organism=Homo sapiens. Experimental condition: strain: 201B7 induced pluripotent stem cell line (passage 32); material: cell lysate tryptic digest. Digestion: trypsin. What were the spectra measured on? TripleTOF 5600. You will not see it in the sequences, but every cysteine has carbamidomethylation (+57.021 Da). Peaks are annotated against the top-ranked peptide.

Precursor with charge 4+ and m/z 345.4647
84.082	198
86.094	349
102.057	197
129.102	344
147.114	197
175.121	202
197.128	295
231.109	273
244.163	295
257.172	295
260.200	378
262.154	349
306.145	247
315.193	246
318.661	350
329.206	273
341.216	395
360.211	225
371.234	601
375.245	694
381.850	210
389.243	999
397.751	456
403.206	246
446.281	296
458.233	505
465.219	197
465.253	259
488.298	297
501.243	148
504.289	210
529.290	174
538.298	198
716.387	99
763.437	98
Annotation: y1+ +K 147.114; y2+ +I 260.200; y3+ +E 389.243; b2++ +KK 129.102; b7++ 397.751; b8++ +P 446.281; y3-H2O+ 371.234; prec-NH3++++ 341.216; K-NH3 immonium 84.082; L/I immonium 86.094; E immonium 102.057
Best hit: KKPKPTNPVEIK, probability 99%
Modified residues: none
Molecular formula: C63H111N17O17
Theoretical neutral mass: 1377.8344 Da
Bond coverage: 6 of 11
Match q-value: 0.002
Source protein: MYND-type zinc finger-containing chromatin reader ZMYND8 (ZMYND8, Q9ULU4)
Residues: 634-645